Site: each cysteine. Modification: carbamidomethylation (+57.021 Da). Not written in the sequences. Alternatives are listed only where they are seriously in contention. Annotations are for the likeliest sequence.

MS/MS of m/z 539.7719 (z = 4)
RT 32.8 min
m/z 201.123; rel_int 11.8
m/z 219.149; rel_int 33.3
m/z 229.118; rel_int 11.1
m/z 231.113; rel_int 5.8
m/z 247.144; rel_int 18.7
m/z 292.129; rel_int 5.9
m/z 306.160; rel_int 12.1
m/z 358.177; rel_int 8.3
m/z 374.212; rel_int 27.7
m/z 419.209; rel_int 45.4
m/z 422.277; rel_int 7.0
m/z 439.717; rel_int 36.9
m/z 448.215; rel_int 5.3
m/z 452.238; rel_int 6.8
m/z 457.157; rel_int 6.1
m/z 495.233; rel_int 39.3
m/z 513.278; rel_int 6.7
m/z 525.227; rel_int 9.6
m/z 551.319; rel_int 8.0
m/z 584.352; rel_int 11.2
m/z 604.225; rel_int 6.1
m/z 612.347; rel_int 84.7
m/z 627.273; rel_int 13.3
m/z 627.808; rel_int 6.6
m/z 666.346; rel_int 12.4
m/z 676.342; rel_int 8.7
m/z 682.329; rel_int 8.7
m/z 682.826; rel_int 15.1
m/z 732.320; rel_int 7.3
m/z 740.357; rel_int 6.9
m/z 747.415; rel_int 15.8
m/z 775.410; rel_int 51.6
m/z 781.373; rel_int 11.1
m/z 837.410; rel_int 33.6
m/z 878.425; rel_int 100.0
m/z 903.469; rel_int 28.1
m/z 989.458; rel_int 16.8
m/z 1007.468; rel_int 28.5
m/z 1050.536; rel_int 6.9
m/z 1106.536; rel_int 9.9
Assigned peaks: 422.277 -> y3 +FKK, 551.319 -> y4 +E, 666.346 -> y5 +D, 781.373 -> y6 +D, 878.425 -> y7 +P, 439.717 -> y7²⁺, 1007.468 -> y8 +E, 1106.536 -> y9 +V, 612.347 -> b6, 775.410 -> b7 +Y, 903.469 -> b8 +Q, 452.238 -> b8²⁺, 1050.536 -> b9 +F, 989.458 -> y8-H2O, 495.233 -> y8-H2O²⁺, 682.329 -> y11-H2O²⁺, 682.826 -> y11-NH3²⁺, 584.352 -> a6, 747.415 -> a7, 201.123 -> internal-VE-CO, 219.149 -> internal-FV-CO, 229.118 -> internal-VE, 247.144 -> internal-FV, 292.129 -> internal-YQ, 457.157 -> internal-EPDD, 604.225 -> internal-PDDEF, 732.320 -> internal-PDDEFK
Possible peptides:
#1 VVRGEAYQFVEPDDEFKK (almost certain)
Mods: none | Intensity explained: 76% | Cleavages seen: 10 of 17 | Source protein: Cholesterol oxidase (CTHT_0027980, G0S7F7) | Measured neutral mass: 2155.058 Da

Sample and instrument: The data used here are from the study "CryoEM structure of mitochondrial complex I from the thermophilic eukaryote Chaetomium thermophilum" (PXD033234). Sample organism: Thermochaetoides thermophila. Sample conditions: material: purified mitochondrial complex I. The digesting enzyme was trypsin. Acquired on Orbitrap Fusion Lumos with HCD.